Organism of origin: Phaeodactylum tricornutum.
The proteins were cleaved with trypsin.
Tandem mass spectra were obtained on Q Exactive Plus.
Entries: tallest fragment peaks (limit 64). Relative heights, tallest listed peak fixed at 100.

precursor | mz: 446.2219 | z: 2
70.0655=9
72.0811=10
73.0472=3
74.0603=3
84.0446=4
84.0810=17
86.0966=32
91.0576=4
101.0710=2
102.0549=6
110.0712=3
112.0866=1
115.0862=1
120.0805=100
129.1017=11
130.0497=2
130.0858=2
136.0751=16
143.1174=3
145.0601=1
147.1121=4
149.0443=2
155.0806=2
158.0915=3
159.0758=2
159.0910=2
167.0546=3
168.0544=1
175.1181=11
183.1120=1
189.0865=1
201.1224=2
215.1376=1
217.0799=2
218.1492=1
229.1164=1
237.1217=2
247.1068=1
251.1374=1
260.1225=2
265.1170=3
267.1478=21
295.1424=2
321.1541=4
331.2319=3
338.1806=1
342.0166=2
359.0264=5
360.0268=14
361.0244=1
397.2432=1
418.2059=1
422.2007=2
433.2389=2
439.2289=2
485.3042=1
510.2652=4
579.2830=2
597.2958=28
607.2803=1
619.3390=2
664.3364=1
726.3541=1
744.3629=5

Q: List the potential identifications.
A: FFSATYR (very high, 99%)

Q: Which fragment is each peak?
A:
y1: 175.1181
y2: 338.1806
y3: 439.2289
y4: 510.2652
y5: 597.2958
y6: 744.3629
b2: 295.1424
y1-NH3: 158.0915
y2-NH3: 321.1541
y3-NH3: 422.2007
y5-H2O: 579.2830
y6-H2O: 726.3541
a2: 267.1478
int(SA): 159.0758
int(TY-CO): 237.1217
int(TY-H2O): 247.1068
int(SAT): 260.1225
int(TY): 265.1170
T immonium: 74.0603
R-NH3 immonium: 112.0866
F immonium: 120.0805
Y immonium: 136.0751

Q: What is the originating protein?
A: Arsenite methyltransferase (PHATRDRAFT_39627, B7G968), residues 293 to 299.

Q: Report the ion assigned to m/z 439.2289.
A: That peak, m/z 439.2289, is y3: the last 3 residues (TYR), charge 1+.